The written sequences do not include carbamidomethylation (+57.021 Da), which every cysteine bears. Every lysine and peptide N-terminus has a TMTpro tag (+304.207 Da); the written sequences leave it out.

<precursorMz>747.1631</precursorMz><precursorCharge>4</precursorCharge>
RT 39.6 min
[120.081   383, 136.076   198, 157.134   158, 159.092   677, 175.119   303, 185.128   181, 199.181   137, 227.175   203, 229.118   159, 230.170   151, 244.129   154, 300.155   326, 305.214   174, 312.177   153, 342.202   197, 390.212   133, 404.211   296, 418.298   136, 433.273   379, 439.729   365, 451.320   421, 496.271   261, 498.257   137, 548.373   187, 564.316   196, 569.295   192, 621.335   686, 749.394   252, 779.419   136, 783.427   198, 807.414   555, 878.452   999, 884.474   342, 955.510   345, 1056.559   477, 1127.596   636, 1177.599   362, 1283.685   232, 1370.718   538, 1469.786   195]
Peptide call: QMGWALADLLLVSGVATATTLAWHR 99%
Elemental formula: C130[13C]7H218N34[15N]2O36S
Matched intensity: 77%
Cleavages seen: 18 of 24
From protein: Translocator protein (Tspo, P50637)
Position in protein: 104-128
Species: Mus musculus
Matched peaks: 157.134: int(AL-CO), 159.092: immonium W, 175.119: y1, 185.128: int(AL), 199.181: int(LL-CO), 227.175: int(LL), 229.118: int(DL), 244.129: int(VSG), 300.155: int(LAD), 305.214: tag ion, 312.177: y2, 342.202: int(DLL), 433.273: b1, 498.257: y3, 564.316: b2, 569.295: y4, 621.335: b3, 779.419: a4, 783.427: y6, 807.414: b4, 878.452: b5, 884.474: y7, 955.510: y8, 1056.559: y9, 1127.596: y10, 1177.599: b8, 1283.685: y12, 1370.718: y13, 1469.786: y14

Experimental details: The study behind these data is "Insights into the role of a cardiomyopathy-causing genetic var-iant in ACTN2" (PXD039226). The sample originates from Mus musculus. Conditions of this sample: strain: C57BL/6J; material: embryonic heart ventricle; time: embryonic day 15.5; multiplexed genotypes: wild type and homozygous Actn2 p.Met228Thr (6 each). The peptides result from digestion with trypsin. Spectra from Q Exactive HF.